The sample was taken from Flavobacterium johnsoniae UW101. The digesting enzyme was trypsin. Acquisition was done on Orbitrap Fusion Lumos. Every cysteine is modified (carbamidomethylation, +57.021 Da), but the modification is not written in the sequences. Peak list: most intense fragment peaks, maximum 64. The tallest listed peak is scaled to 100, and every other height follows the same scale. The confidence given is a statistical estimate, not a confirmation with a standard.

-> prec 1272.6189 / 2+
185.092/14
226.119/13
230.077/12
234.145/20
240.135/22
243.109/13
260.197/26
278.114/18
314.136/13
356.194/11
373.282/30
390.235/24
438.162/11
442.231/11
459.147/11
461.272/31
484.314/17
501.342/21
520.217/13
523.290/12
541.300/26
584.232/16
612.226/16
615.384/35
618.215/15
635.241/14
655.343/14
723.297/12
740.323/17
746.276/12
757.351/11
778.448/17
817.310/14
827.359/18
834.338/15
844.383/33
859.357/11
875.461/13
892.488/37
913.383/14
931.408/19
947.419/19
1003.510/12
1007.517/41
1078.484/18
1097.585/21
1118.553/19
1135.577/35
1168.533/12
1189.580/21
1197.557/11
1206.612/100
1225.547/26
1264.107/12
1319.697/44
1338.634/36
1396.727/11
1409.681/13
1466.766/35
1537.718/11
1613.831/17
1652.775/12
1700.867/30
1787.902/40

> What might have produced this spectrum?
GIDDNNKSSFFIAQDNYNQLLK
Match confidence: 99%
Close rivals: n/a

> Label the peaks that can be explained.
mz,ion
230.077,int. DN
243.109,int. NQ
260.197,y2+
278.114,int. NY
356.194,int. NQL
373.282,y3+
459.147,int. DDNN
484.314,y4-NH3+
501.342,y4+
520.217,int. NYNQ
612.226,b6-NH3+
615.384,y5+
740.323,b7-NH3+
757.351,b7+
778.448,y6+
827.359,b8-NH3+
844.383,b8+
875.461,y7-NH3+
892.488,y7+
931.408,b9+
1007.517,y8+
1078.484,b10+
1118.553,y9-NH3+
1135.577,y9+
1189.580,y10-NH3+
1197.557,a11+
1206.612,y10+
1225.547,b11+
1264.107,p-NH3++
1319.697,y11+
1338.634,b12+
1409.681,b13+
1466.766,y12+
1537.718,b14+
1613.831,y13+
1700.867,y14+
1787.902,y15+

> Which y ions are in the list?
y2, y3, y4, y5, y6, y7, y8, y9, y10, y11, y12, y13, y14 and y15.

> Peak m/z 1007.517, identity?
m/z 1007.517 is identified as y8+, representing the last 8 residues (DNYNQLLK), charge 1+.

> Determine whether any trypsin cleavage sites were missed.
1 skipped, after K7.

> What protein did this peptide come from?
Secretion system C-terminal sorting domain-containing protein (Fjoh_3296, A5FEQ3), residues 509 to 530.